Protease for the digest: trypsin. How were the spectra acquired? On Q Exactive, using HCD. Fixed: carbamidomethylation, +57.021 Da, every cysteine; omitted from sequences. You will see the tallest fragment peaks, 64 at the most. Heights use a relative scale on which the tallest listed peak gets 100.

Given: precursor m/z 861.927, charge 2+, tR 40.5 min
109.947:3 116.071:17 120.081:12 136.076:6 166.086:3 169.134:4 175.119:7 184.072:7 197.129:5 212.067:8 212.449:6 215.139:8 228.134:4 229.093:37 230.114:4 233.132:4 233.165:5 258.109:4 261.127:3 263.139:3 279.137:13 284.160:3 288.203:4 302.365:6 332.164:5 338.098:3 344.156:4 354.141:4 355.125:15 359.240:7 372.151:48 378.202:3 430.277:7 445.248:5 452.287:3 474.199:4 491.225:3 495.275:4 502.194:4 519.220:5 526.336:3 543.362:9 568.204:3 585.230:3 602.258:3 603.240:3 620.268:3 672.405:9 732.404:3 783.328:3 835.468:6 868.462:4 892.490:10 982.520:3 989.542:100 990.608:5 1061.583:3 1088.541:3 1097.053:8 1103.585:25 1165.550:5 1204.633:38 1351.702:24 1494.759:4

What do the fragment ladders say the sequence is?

The precursor appears at m/z 861.927 with charge 2+; its neutral mass is 1721.839 Da.

From the C-terminus, the y series, with water plus one proton (19.018) as its origin:
y1 175.119: +156.101 = R
y2 288.203: +113.084 = L/I
y3 359.240: +71.037 = A
y4 430.277: +71.037 = A
y5 543.362: +113.085 = L/I
y6 672.405: +129.043 = E
y7 835.468: +163.063 = Y
y8 892.490: +57.022 = G
y9 989.542: +97.052 = P
y10 1103.585: +114.043 = N
y11 1204.633: +101.048 = T
y12 1351.702: +147.069 = F
y13 1494.759: +143.057 = E(+14.02)
From the last y ion up to MH+: 228.09 = tentatively M + P, or N + N, order unknown

Starting from a proton (1.007), the b series reads from the N-terminus:
b2 229.093: +228.086 = tentatively M + P, or N + N, order unknown
b3 372.151: +143.058 = E(+14.02)
b4 519.220: +147.069 = F
b5 620.268: +101.048 = T

These steps get as far as (228.086 Da)E(me)FTNPGYELAALR, leaving the gaps open. L stands for leucine or isoleucine, which have the same mass.

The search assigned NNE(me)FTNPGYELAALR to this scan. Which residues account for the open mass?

- NN: calculated 228.086, observed 228.086
Peptide mass: 1721.837 Da (calculated).

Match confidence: probable
Fragment assignments:
mz,ion
120.081,Imm-F
136.076,Imm-Y
175.119,y1
212.067,b2-NH3
229.093,b2
230.114,internal NE(me)-CO
258.109,internal NE(me)
288.203,y2
344.156,a3
354.141,b3-H2O
355.125,b3-NH3
359.240,y3
372.151,b3
430.277,y4
491.225,a4
495.275,y9++
502.194,b4-NH3
519.220,b4
526.336,y5-NH3
543.362,y5
602.258,b5-H2O
603.240,b5-NH3
620.268,b5
672.405,y6
835.468,y7
892.490,y8
989.542,y9
1103.585,y10
1204.633,y11
1351.702,y12
1494.759,y13